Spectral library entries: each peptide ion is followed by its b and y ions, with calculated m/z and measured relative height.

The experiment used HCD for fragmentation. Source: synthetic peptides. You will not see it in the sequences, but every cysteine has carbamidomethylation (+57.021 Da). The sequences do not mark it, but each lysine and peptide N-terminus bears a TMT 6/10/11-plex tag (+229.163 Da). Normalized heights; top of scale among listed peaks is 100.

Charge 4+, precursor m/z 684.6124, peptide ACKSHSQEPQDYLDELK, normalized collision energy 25
245.184 Th, 2 (y2^2); 309.705 Th, 2 (y3^2); 367.218 Th, 3 (y4^2); 376.276 Th, 67 (y1); 423.760 Th, 4 (y5^2); 462.912 Th, 7 (b8^3);
489.360 Th, 47 (y2); 495.262 Th, 5 (b9^3); 505.292 Th, 2 (y6^2); 521.797 Th, 5 (b5^2); 537.949 Th, 14 (b10^3); 565.313 Th, 2 (b6^2);
576.291 Th, 100 (b11^3); 618.402 Th, 30 (y3); 629.342 Th, 8 (b7^2); 630.645 Th, 96 (b12^3); 668.340 Th, 47 (b13^3); 675.361 Th, 17 (y9^2);
693.864 Th, 41 (b8^2); 706.682 Th, 73 (b14^3); 733.429 Th, 89 (y4); 742.390 Th, 3 (b9^2); 749.697 Th, 70 (b15^3); 787.391 Th, 13 (b16^3);
806.419 Th, 12 (b10^2); 846.513 Th, 24 (y5); 863.933 Th, 30 (b11^2); 945.464 Th, 36 (b12^2); 1002.006 Th, 15 (b13^2); 1009.577 Th, 6 (y6);
1059.520 Th, 9 (b14^2); 1124.041 Th, 9 (b15^2); 1349.715 Th, 1 (y9)

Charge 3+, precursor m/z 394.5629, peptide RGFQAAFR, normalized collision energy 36
175.119 Th, 100 (y1); 193.639 Th, 19 (b1^2); 197.116 Th, 3 (y3^2); 222.150 Th, 11 (b2^2); 232.634 Th, 6 (y4^2); 295.684 Th, 8 (b3^2);
322.187 Th, 40 (y2); 359.714 Th, 65 (b4^2); 386.271 Th, 3 (b1); 393.224 Th, 72 (y3); 395.232 Th, 95 (b5^2); 430.751 Th, 58 (b6^2);
443.293 Th, 2 (b2); 464.262 Th, 96 (y4); 504.285 Th, 14 (b7^2); 590.361 Th, 37 (b3); 592.320 Th, 25 (y5); 718.420 Th, 10 (b4);
739.389 Th, 10 (y6); 789.457 Th, 15 (b5); 796.410 Th, 28 (y7); 860.494 Th, 11 (b6)

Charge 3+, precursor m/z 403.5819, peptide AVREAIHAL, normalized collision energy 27
132.102 Th, 11 (y1); 203.139 Th, 19 (y2); 278.692 Th, 2 (b3^2); 301.207 Th, 1 (b1); 340.198 Th, 3 (y3); 343.213 Th, 1 (b4^2);
378.732 Th, 7 (b5^2); 400.276 Th, 2 (b2); 435.274 Th, 78 (b6^2); 503.803 Th, 100 (b7^2); 539.322 Th, 15 (b8^2); 869.541 Th, 4 (b6)

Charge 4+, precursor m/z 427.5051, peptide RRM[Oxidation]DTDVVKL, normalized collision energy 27
132.102 Th, 15 (y1); 245.184 Th, 1 (y2^2); 268.816 Th, 32 (b4^3); 302.499 Th, 2 (b5^3); 340.841 Th, 100 (b6^3); 373.864 Th, 34 (b7^3);
402.721 Th, 6 (b4^2); 406.887 Th, 16 (b8^3); 489.360 Th, 91 (y2); 510.758 Th, 65 (b6^2); 525.973 Th, 79 (b9^3); 560.293 Th, 68 (b7^2);
588.428 Th, 12 (y3); 609.827 Th, 2 (b8^2); 687.497 Th, 6 (y4); 903.571 Th, 5 (y6)

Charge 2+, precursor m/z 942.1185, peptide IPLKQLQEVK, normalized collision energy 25
343.254 Th, 51 (b1); 376.276 Th, 17 (y1); 475.344 Th, 9 (y2); 553.391 Th, 3 (b3); 604.387 Th, 5 (y3); 640.429 Th, 2 (b7^2);
665.927 Th, 2 (y7^2); 704.950 Th, 4 (b8^2); 732.445 Th, 4 (y4); 754.484 Th, 8 (b9^2); 770.995 Th, 100 (y9^2); 845.529 Th, 4 (y5);
910.649 Th, 4 (b4); 973.588 Th, 6 (y6); 1038.708 Th, 2 (b5); 1151.792 Th, 4 (b6); 1279.850 Th, 4 (b7); 1330.846 Th, 2 (y7);
1408.893 Th, 8 (b8); 1507.961 Th, 8 (b9); 1540.983 Th, 40 (y9)

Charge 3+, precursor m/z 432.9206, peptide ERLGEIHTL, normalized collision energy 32
132.102 Th, 10 (y1); 233.150 Th, 28 (y2); 258.161 Th, 5 (b2^2); 343.213 Th, 2 (b4^2); 359.213 Th, 3 (b1); 370.208 Th, 2 (y3);
407.735 Th, 100 (b5^2); 464.277 Th, 82 (b6^2); 532.806 Th, 63 (b7^2); 583.330 Th, 3 (b8^2); 814.462 Th, 13 (b5); 927.546 Th, 9 (b6)

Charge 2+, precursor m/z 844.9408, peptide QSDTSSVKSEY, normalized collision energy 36
358.229 Th, 53 (b1); 445.261 Th, 15 (b2); 560.288 Th, 100 (b3); 646.367 Th, 39 (b8^2); 661.335 Th, 20 (b4); 689.883 Th, 19 (b9^2);
748.367 Th, 22 (b5); 754.404 Th, 37 (b10^2); 755.414 Th, 53 (y4); 835.399 Th, 43 (b6); 854.482 Th, 13 (y5); 934.468 Th, 36 (b7);
941.514 Th, 17 (y6); 1028.546 Th, 17 (y7); 1129.594 Th, 40 (y8); 1244.621 Th, 9 (y9); 1331.653 Th, 32 (y10)

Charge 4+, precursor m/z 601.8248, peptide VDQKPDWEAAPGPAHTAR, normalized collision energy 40
175.119 Th, 9 (y1); 242.635 Th, 7 (y4^2); 246.156 Th, 3 (y2); 278.154 Th, 2 (y5^2); 326.680 Th, 14 (y6^2); 329.239 Th, 5 (b1);
347.204 Th, 9 (y3); 355.191 Th, 12 (y7^2); 403.717 Th, 13 (y8^2); 444.266 Th, 16 (b2); 460.221 Th, 5 (y13^3); 465.295 Th, 46 (b4^2);
484.263 Th, 15 (y4); 513.821 Th, 1 (b5^2); 555.300 Th, 12 (y5); 571.335 Th, 100 (b6^2); 572.324 Th, 20 (b3); 632.315 Th, 2 (y12^2);
652.353 Th, 17 (y6); 664.374 Th, 28 (b7^2); 709.374 Th, 27 (y7); 720.381 Th, 1 (b16^3); 728.895 Th, 53 (b8^2); 764.414 Th, 21 (b9^2);
799.933 Th, 6 (b10^2); 806.427 Th, 42 (y8); 877.464 Th, 4 (y9); 929.582 Th, 2 (b4); 948.501 Th, 3 (y10)

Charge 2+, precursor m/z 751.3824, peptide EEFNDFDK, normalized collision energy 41
359.213 Th, 71 (b1); 376.276 Th, 100 (y1); 488.255 Th, 78 (b2); 491.303 Th, 18 (y2); 635.324 Th, 19 (b3); 638.371 Th, 34 (y3);
749.367 Th, 19 (b4); 753.398 Th, 9 (y4); 864.394 Th, 65 (b5); 867.441 Th, 8 (y5); 1011.462 Th, 5 (b6); 1014.509 Th, 7 (y6);
1126.489 Th, 18 (b7); 1143.552 Th, 7 (y7)

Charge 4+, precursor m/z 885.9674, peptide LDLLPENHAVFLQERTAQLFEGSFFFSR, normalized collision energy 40
175.119 Th, 18 (y1); 262.151 Th, 5 (y2); 343.254 Th, 8 (b1); 409.219 Th, 5 (y3); 458.281 Th, 59 (b2); 556.288 Th, 4 (y4);
571.365 Th, 64 (b3); 581.327 Th, 18 (b8^2); 616.845 Th, 12 (b9^2); 666.380 Th, 5 (b10^2); 684.449 Th, 100 (b4); 703.356 Th, 4 (y5);
726.402 Th, 2 (b17^3); 739.914 Th, 1 (b11^2); 781.502 Th, 3 (b5); 790.388 Th, 3 (y6); 846.928 Th, 7 (y14^2); 847.410 Th, 29 (y7);
910.545 Th, 20 (b6); 975.479 Th, 6 (y16^2); 976.452 Th, 13 (y8); 1024.588 Th, 39 (b7); 1032.021 Th, 8 (y17^2); 1105.555 Th, 27 (y18^2);
1123.521 Th, 12 (y9); 1153.129 Th, 2 (b18^2); 1155.089 Th, 28 (y19^2); 1161.646 Th, 1 (b8); 1190.608 Th, 23 (y20^2); 1236.605 Th, 8 (y10);
1259.137 Th, 4 (y21^2); 1364.663 Th, 4 (y11); 1429.206 Th, 2 (y24^2); 1435.700 Th, 4 (y12); 1536.748 Th, 4 (y13)

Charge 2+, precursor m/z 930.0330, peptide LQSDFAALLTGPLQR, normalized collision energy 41
175.119 Th, 56 (y1); 303.178 Th, 11 (y2); 343.254 Th, 76 (b1); 416.262 Th, 1 (y3); 471.313 Th, 41 (b2); 513.314 Th, 17 (y4);
558.345 Th, 11 (b3); 570.336 Th, 28 (y5); 671.383 Th, 19 (y6); 673.372 Th, 100 (b4); 784.468 Th, 16 (y7); 820.440 Th, 42 (b5);
891.477 Th, 58 (b6); 897.552 Th, 13 (y8); 962.514 Th, 86 (b7); 968.589 Th, 17 (y9); 1039.626 Th, 18 (y10); 1075.599 Th, 39 (b8);
1186.694 Th, 61 (y11); 1188.683 Th, 12 (b9); 1289.730 Th, 3 (b10); 1301.721 Th, 10 (y12); 1346.752 Th, 2 (b11); 1388.753 Th, 16 (y13);
1516.812 Th, 15 (y14)

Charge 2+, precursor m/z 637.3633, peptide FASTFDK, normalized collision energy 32
376.276 Th, 100 (y1); 377.239 Th, 38 (b1); 448.276 Th, 30 (b2); 491.303 Th, 13 (y2); 535.308 Th, 17 (b3); 636.355 Th, 13 (b4);
739.419 Th, 13 (y4); 783.424 Th, 8 (b5); 826.451 Th, 29 (y5); 897.488 Th, 36 (y6); 898.451 Th, 64 (b6)

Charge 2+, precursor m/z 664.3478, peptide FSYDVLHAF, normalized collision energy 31
237.123 Th, 4 (y2); 374.182 Th, 39 (y3); 377.239 Th, 4 (b1); 464.271 Th, 2 (b2); 487.266 Th, 4 (y4); 546.290 Th, 91 (b7^2);
581.808 Th, 42 (b8^2); 586.335 Th, 4 (y5); 627.334 Th, 2 (b3); 742.361 Th, 40 (b4); 841.429 Th, 55 (b5); 954.513 Th, 100 (b6)

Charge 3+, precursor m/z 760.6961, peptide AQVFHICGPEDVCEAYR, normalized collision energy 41
175.119 Th, 26 (y1); 301.207 Th, 21 (b1); 338.182 Th, 4 (y2); 406.734 Th, 11 (b5^2); 409.219 Th, 14 (y3); 429.266 Th, 82 (b2);
528.334 Th, 100 (b3); 538.262 Th, 3 (y4); 675.403 Th, 83 (b4); 698.293 Th, 6 (y5); 742.364 Th, 1 (b11^2); 797.361 Th, 19 (y6);
812.462 Th, 8 (b5); 912.388 Th, 6 (y7); 925.546 Th, 1 (b6); 1041.431 Th, 2 (y8); 1138.483 Th, 3 (y9); 1195.505 Th, 4 (y10);
1355.536 Th, 3 (y11)